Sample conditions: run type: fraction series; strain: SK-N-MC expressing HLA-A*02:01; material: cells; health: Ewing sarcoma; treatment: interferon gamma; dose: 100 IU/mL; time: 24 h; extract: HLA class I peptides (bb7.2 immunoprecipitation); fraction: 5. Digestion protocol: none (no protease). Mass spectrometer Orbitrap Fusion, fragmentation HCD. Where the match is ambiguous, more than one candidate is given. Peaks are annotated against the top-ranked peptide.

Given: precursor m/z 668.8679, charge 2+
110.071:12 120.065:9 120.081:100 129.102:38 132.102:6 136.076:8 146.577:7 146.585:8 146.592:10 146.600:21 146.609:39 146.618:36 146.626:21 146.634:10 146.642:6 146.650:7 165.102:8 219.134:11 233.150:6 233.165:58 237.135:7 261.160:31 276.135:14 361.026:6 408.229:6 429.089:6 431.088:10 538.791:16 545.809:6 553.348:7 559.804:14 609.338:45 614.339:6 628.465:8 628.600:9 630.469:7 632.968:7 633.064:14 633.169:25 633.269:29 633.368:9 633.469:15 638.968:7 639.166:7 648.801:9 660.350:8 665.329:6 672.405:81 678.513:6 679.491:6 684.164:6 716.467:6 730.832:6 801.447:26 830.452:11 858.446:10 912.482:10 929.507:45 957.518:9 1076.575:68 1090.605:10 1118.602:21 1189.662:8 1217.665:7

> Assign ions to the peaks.
120.07: y1 +T; 219.13: y2 +V; 672.41: y6; 801.45: y7 +E; 929.51: y8 +Q; 1076.58: y9 +F; 538.79: y9^2+; 1189.66: y10 +L; 261.16: b2 +FL; 408.23: b3 +F; 665.33: b5 +QE; 1118.60: b9; 559.80: b9^2+; 1217.67: b10 +V; 609.34: b10^2+; 912.48: y8-17; 233.17: a2; 1090.61: a9; 660.35: p-17^2+; 276.14: int. FQ; 553.35: int. PRSIV; 120.08: F immonium

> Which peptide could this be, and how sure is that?
FLFQEPRSIVT
Reliability: confident, 99%
Could also be: none

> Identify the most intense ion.
Ion: F immonium. m/z: 120.081. Corresponds to the immonium ion of phenylalanine.

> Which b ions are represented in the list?
b2, b3, b5, b9 and b10.

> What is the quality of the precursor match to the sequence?
The expected m/z is 668.8666, making the error +1.9 ppm.

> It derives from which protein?
Protein TASOR (TASOR, Q9UK61), residues 494 to 504.